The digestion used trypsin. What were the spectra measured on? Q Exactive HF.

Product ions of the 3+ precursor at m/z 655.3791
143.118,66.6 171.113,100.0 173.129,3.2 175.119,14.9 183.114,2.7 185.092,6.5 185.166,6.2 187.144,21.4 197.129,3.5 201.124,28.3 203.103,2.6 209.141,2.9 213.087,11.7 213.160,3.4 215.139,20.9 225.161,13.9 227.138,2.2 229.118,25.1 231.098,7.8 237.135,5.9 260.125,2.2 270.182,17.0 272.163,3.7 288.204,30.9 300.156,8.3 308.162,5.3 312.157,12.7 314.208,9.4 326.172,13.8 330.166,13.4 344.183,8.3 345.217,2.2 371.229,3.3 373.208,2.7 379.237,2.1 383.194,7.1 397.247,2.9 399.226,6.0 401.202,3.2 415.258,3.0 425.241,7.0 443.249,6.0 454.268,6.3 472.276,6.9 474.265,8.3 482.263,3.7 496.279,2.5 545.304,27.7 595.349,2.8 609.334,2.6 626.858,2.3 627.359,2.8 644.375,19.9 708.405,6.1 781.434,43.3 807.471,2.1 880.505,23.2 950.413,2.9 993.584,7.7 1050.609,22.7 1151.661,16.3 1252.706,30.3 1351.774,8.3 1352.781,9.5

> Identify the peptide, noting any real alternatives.
VAVETLVTTGLVHVAGEIR (0.99)

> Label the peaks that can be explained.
{"a2": 143.118, "b2": 171.113, "int(VT-CO)": 173.129, "y1": 175.119, "int(VT-H2O)": 183.114, "int(TT-H2O)": 185.092, "int(LV-CO)": 185.166, "int(TL-CO)": 187.144, "int(TL-H2O)": 197.129, "int(VT)": 201.124, "int(TT)": 203.103, "int(VH-CO)": 209.141, "int(ET-H2O)": 213.087, "int(LV)": 213.160, "int(TL)": 215.139, "int(VE)": 229.118, "int(ET)": 231.098, "int(VH)": 237.135, "int(TTG)": 260.125, "b3": 270.182, "int(TGL)": 272.163, "y2": 288.204, "int(AVE)": 300.156, "int(VET-H2O)": 312.157, "int(TLV)": 314.208, "int(ETL-H2O)": 326.172, "int(VET)": 330.166, "int(ETL)": 344.183, "a4": 371.229, "int(TTGL)": 373.208, "b4": 399.226, "int(AVET)": 401.202, "int(TLVT)": 415.258, "int(VETL)": 443.249, "y4": 474.265, "b5-H2O": 482.263, "y5": 545.304, "b6-H2O": 595.349, "y12^2+": 626.858, "y12^2+ isotope": 627.359, "y6": 644.375, "y7": 781.434, "y8": 880.505, "y9": 993.584, "y10": 1050.609, "y11": 1151.661, "y12": 1252.706, "y13": 1351.774, "y13 isotope": 1352.781}

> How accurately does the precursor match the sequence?
Theory gives m/z 655.3774; the error is then +2.7 ppm.

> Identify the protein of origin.
Methionine adenosyltransferase (metK, A0ACD4BAM5, Microbacterium maritypicum), residues 41 to 59.

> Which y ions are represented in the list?
y1, y2, y4, y5, y6, y7, y8, y9, y10, y11, y12 and y13.

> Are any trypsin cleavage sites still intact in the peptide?
No, none.